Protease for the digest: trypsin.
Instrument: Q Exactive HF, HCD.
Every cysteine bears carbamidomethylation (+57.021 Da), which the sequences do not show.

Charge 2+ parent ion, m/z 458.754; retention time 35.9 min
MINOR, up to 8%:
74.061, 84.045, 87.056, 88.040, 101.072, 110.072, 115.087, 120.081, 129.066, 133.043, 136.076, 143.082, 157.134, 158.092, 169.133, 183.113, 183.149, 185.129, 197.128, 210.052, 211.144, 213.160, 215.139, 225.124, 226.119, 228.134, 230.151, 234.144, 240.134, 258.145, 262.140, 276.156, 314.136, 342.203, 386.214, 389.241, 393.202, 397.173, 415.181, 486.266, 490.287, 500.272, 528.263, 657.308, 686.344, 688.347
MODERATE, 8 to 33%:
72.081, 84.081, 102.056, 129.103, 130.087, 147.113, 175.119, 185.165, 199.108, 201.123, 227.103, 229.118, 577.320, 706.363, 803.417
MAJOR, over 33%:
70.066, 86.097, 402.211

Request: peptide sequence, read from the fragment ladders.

The precursor at m/z 458.754 with charge 2+ has a neutral mass of 915.493 Da.

Reading from the C-terminal end, the y series starts at water plus a proton (19.018):
y1 147.113: +128.095 = K
y2 276.156: +129.043 = E
y3 389.241: +113.085 = L/I
y4 490.287: +101.046 = T
y5 577.320: +87.033 = S
y6 706.363: +129.043 = E
y7 803.417: +97.054 = P
Going from the last y ion to the whole peptide (MH+): 113.08 = L/I

b series, read from the N-terminus, starting from a proton (1.007):
b2 211.144: +210.137 = maybe L/I + P; order not shown
b ion 528.263: +317.119 = maybe M + W; order not shown
Subtracting water and the last b ion from MH+: 370.23 = residues left unassigned

The sequence assigned to this spectrum is IPESTLEK, and its computed mass is 915.491 Da. Caveat: nothing in these steps tells L from I.

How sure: 99%
Peak annotations:
- 147.113: y1
- 276.156: y2
- 389.241: y3
- 490.287: y4
- 577.320: y5
- 706.363: y6
- 803.417: y7
- 402.211: y7^2
- 211.144: b2
- 528.263: b5
- 129.103: y1-H2O
- 130.087: y1-NH3
- 258.145: y2-H2O
- 688.347: y6-H2O
- 393.202: y7-H2O^2
- 183.149: a2
- 500.272: a5
- 197.128: internal TL-H2O
- 199.108: internal PE-CO
- 215.139: internal TL
- 227.103: internal PE
- 314.136: internal PES
- 415.181: internal PEST
- 657.308: internal PESTLE
- 70.066: immonium P
- 74.061: immonium T
- 84.045: immonium E-H2O
- 84.081: immonium K-NH3
- 86.097: immonium L/I
- 102.056: immonium E